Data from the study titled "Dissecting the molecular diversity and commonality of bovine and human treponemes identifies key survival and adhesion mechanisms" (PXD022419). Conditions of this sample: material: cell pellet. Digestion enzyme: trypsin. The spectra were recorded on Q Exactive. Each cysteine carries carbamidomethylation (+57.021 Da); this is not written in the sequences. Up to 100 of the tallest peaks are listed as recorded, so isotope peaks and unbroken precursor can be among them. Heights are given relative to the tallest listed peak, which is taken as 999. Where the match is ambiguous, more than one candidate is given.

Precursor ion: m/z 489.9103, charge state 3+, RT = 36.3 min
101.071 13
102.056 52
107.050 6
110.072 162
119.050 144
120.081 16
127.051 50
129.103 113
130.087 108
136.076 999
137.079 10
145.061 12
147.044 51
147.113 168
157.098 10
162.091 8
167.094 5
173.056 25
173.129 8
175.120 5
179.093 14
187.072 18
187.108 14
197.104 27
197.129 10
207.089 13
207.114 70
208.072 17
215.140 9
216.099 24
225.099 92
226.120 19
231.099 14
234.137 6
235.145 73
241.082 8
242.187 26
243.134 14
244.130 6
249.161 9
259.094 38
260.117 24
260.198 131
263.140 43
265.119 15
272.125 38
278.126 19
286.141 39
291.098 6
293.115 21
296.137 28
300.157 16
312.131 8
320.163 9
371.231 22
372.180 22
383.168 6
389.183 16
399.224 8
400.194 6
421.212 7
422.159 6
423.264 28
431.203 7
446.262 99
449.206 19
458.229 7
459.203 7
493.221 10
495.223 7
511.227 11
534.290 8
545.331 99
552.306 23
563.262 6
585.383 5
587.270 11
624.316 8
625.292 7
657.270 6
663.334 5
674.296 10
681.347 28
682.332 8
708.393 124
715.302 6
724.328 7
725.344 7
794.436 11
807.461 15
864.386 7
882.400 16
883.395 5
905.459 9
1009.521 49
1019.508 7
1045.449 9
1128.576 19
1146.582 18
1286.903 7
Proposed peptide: YASHSQLEEYIK (high)
Formula: C66H98N16O22
Calculated mass: 1466.7042 Da
Precursor mass error: +3.3 ppm
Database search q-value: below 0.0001
Stretches of unproven order: Y1-S3, S5-Q6
Interpreted peaks: 136.08 [immonium Y], 147.11 [y1], 110.07 [immonium H], 260.20 [y2], 129.10 [y1-H2O], 130.09 [y1-NH3], 225.10 [internal SH], 207.11 [a2], 102.06 [immonium E], 1009.52 [y8], 259.09 [internal EE], 296.14 [internal ASH], 423.26 [y3], 681.35 [y5], 197.10 [internal SH-CO], 242.19 [y2-H2O], 216.10 [internal SQ], 552.31 [y4], 372.18 [internal LEE], 293.12 [internal EY], 278.13 [internal ASH-H2O], 1128.58 [y9-H2O], 1146.58 [y9], 265.12 [internal EY-CO], 243.13 [internal LE], 231.10 [internal EE-CO], 207.09 [internal SH-H2O], 101.07 [immonium Q], 794.44 [y6], 674.30 [b6], 137.08 [immonium Y isotope], 905.46 [y7-NH3], 215.14 [internal LE-CO], 534.29 [y4-H2O], 241.08 [internal EE-H2O], 312.13 [internal SHS], 458.23 [internal SQLE], 459.20 [b4], 431.20 [a4], 383.17 [internal ASHS], 422.16 [internal EEY], 657.27 [b6-NH3], 663.33 [y5-H2O]
Probably mixed in: GDVYVGELK/2 at m/z 490.26, with 173.06 [b2], 272.13 [b3], 446.26 [y4], 545.33 [y5], 708.39 [y6], 807.46 [y7]